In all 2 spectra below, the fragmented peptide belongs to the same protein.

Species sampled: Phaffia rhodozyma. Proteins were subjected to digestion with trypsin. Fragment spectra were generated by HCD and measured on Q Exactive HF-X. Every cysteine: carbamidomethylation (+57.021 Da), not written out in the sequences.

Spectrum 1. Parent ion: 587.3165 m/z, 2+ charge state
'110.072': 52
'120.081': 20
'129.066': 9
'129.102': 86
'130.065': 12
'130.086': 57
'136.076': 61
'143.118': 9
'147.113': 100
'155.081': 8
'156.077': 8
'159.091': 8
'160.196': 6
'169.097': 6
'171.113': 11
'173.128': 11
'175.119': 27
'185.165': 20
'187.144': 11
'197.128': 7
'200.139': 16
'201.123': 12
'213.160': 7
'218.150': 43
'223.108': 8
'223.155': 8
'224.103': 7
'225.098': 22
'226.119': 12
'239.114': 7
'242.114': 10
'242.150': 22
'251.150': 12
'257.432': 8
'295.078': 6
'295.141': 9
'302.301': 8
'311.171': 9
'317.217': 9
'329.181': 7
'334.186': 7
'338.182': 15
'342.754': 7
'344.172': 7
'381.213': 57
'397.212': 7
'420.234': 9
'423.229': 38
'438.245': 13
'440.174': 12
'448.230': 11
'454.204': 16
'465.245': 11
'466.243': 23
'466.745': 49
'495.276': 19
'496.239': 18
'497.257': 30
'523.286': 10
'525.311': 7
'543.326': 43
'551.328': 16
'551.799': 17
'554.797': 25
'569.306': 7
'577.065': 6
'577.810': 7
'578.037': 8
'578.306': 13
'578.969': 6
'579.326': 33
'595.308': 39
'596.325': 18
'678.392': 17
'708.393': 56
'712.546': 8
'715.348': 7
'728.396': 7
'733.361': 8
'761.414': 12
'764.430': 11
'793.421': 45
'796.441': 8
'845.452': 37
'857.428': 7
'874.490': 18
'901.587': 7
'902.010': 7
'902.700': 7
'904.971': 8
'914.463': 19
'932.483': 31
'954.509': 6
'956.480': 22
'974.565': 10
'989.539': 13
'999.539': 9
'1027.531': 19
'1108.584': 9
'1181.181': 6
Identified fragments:
mz,ion
147.11,y1
218.15,y2
381.21,y3
496.24,y4
595.31,y5
708.39,y6
845.45,y7
423.23,y7++
932.48,y8
466.75,y8++
523.29,y9++
551.80,y10++
129.07,b2
242.15,b3
329.18,b4
466.24,b5
579.33,b6
678.39,b7
793.42,b8
397.21,b8++
956.48,b9
129.10,y1-H2O
130.09,y1-NH3
200.14,y2-H2O
201.12,y2-NH3
311.17,b4-H2O
448.23,b5-H2O
438.25,a5
551.33,a6
578.31,precursor-H2O++
143.12,internal-GL-CO
171.11,internal-GL
185.17,internal-LV-CO
213.16,internal-LV
223.16,internal-HL-CO
225.10,internal-SH
251.15,internal-HL
338.18,internal-LSH
465.25,internal-HLVD
110.07,imm H
136.08,imm Y
Suggested sequence: AGLSHLVDYAK (99%)

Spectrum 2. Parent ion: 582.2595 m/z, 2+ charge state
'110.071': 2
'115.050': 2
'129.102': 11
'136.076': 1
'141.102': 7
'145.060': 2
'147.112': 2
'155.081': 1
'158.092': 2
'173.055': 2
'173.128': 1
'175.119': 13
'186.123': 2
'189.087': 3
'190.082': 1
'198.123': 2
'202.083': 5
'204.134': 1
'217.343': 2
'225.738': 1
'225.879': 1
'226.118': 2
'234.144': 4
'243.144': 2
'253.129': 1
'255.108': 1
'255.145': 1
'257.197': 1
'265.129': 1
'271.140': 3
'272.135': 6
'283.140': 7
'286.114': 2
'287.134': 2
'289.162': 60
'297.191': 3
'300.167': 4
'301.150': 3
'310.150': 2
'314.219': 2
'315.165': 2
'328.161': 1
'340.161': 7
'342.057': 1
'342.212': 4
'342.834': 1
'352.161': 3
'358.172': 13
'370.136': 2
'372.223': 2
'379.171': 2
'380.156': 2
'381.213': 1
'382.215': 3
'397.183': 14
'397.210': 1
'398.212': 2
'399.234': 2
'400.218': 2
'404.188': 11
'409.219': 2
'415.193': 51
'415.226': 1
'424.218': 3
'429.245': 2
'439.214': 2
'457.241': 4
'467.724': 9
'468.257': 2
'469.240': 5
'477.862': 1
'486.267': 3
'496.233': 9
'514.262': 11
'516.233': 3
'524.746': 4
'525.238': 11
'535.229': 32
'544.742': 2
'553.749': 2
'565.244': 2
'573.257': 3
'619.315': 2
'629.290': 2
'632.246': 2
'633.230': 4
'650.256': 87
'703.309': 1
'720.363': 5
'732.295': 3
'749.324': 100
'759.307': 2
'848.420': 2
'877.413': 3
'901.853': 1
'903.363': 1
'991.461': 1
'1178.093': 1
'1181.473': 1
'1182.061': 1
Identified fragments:
mz,ion
175.12,y1
289.16,y2
404.19,y3
535.23,y4
650.26,y5
749.32,y6
991.46,y7
496.23,y7++
524.75,y8++
173.06,b2
415.19,b3
514.26,b4
629.29,b5
158.09,y1-NH3
272.14,y2-NH3
632.25,y5-H2O
633.23,y5-NH3
732.30,y6-NH3
516.23,y8-NH3++
397.18,b3-H2O
145.06,a2
486.27,a4
573.26,precursor-H2O++
300.17,internal-GK[+114.0429]
314.22,internal-K[+114.0429]V-CO
342.21,internal-K[+114.0429]V
399.23,internal-GK[+114.0429]V
457.24,internal-K[+114.0429]VD
Suggested sequence: DGK[+114.0429]VDMDNR (99%)

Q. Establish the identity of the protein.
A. Sterol 24-C-methyltransferase (A0A0F7SW91).

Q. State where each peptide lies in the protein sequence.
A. DGKVDMDNR (32-40), AGLSHLVDYAK (140-150).

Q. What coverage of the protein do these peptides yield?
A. Of the 351 residues in the protein, the peptides cover 20, or 6%.